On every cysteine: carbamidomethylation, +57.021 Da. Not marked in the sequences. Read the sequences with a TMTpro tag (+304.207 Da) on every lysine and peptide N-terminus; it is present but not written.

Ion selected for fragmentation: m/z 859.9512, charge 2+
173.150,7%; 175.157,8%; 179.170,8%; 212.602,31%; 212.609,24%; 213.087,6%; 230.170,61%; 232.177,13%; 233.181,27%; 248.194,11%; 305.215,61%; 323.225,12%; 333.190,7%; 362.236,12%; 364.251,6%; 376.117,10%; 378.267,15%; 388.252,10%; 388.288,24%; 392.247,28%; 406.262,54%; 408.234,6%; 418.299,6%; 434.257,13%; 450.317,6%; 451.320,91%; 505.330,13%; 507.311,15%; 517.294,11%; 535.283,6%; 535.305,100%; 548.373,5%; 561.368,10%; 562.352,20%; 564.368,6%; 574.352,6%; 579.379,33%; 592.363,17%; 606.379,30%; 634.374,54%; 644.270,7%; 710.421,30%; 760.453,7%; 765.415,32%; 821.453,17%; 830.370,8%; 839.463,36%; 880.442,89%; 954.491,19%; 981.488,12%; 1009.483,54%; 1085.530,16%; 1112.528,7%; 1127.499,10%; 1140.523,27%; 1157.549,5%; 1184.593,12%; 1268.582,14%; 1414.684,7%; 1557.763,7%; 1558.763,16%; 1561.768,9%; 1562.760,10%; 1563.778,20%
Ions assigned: 305.215: whole tag; 376.117: MDE internal; 378.267: a1; 406.262: b1; 451.320: y1; 507.311: a2; 517.294: b2-H2O; 535.305: b2; 561.368: y2-H2O; 562.352: y2-NH3; 579.379: y2; 606.379: a3; 634.374: b3; 710.421: y3; 765.415: b4; 821.453: y4-H2O; 839.463: y4; 880.442: b5; 954.491: y5; 981.488: a6; 1009.483: b6; 1085.530: y6; 1112.528: a7; 1140.523: b7; 1184.593: y7; 1268.582: b8
Candidate: TEVMDEMQK
Conf.: secure, 99%
Other candidates: n/a
Mods: only the fixed ones
Calculated monoisotopic mass: 1717.8876 Da
Precursor error: +0.2 ppm
Share of listed intensity explained: 64%
Backbone bonds with an ion: 8 of 8
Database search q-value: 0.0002

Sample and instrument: Taxonomy: Rattus norvegicus. The sample: material: whole brain. Digest: trypsin. Fragment spectra were generated by HCD and measured on Orbitrap Fusion.